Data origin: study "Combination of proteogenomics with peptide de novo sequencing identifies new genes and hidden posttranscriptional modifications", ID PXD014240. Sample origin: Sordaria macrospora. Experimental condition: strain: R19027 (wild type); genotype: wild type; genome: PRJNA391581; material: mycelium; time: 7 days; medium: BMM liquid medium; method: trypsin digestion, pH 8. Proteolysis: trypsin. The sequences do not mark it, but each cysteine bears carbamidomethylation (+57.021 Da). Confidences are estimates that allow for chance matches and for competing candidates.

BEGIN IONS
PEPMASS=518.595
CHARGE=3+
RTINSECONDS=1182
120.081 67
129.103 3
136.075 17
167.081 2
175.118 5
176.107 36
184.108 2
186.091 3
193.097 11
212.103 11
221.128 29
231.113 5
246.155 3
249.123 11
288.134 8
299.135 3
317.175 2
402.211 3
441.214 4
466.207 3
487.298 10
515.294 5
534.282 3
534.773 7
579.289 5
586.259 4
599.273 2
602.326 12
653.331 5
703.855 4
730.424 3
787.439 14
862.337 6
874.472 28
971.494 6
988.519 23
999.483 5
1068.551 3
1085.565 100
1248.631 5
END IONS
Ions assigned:
- 175.12: y(1)
- 246.16: y(2)
- 487.30: y(4)
- 602.33: y(5)
- 730.42: y(6)
- 787.44: y(7)
- 874.47: y(8)
- 988.52: y(9)
- 1085.57: y(10)
- 1248.63: y(11)
- 653.33: y(12) 2+
- 703.86: y(13) 2+
- 249.12: b(2)
- 971.49: y(9)-NH3
- 1068.55: y(10)-NH3
- 534.28: y(10)-H2O 2+
- 534.77: y(10)-NH3 2+
- 231.11: b(2)-H2O
- 288.13: b(3)-H2O
- 221.13: a(2)
- 184.11: internal PN-CO
- 212.10: internal PN
- 299.14: internal PNS
- 599.27: internal PNSGKD
- 120.08: immonium F
- 136.08: immonium Y
Putative peptide: FTGYPNSGKDQIAR - almost certain
Modified residues: none
Theoretical neutral mass: 1552.7634 Da
Matched intensity: 81%
Bonds covered: 12 of 13
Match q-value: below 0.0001
Organism: Sordaria macrospora
Specificity: one end was not made by the enzyme